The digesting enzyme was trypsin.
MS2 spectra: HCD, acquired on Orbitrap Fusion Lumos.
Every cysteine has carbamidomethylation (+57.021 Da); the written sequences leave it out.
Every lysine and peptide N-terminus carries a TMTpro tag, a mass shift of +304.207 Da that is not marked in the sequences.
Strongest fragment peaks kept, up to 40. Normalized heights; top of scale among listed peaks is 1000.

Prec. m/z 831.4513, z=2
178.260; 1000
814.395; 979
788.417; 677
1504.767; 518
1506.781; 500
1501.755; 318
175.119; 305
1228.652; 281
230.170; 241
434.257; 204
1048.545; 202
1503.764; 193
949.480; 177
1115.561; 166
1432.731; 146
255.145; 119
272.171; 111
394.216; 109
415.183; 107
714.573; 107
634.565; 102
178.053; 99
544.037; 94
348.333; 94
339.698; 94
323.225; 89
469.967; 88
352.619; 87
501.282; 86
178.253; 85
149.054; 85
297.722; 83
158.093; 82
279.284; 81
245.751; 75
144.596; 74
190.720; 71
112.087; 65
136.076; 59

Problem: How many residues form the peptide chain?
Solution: 12 residues.

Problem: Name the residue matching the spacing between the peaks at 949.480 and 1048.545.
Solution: Measured gap 99.065 versus residue mass 99.068: a match to valine (V).

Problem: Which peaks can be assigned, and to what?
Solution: y1 (175.119), y2 (272.171), y4 (501.282), y10 (1115.561), y11 (1228.652), b1 (434.257), b6 (949.480), b7 (1048.545), y1-NH3 (158.093), y2-NH3 (255.145), immonium R-NH3 (112.087)

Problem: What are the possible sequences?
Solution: ELNCGAVIQTPR - confident